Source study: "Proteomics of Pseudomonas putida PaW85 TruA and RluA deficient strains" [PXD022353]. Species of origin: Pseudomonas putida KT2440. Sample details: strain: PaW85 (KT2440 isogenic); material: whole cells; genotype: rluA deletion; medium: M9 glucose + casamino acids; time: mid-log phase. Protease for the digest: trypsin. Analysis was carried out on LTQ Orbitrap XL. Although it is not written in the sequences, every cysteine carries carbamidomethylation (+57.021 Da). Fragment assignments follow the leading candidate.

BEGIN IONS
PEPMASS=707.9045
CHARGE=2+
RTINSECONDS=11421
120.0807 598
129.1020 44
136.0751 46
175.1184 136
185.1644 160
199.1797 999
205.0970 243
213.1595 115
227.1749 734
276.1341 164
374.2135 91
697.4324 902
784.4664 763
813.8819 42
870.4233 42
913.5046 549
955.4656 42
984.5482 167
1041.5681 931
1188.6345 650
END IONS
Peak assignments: 175.1184 y1, 374.2135 y4, 697.4324 y7, 784.4664 y8, 913.5046 y9, 984.5482 y10, 1041.5681 y11, 1188.6345 y12, 227.1749 b2, 199.1797 a2, 205.0970 internal FG, 276.1341 internal FGA, 120.0807 immonium F
Match: LLFGAESPLLAAGR
Estimated probability: 0.50
Alternative assignments: LIFGAESPLLAAGR (confidence 0.50)
I/L variants: identical fragment masses.
Observed mass: 1413.794 Da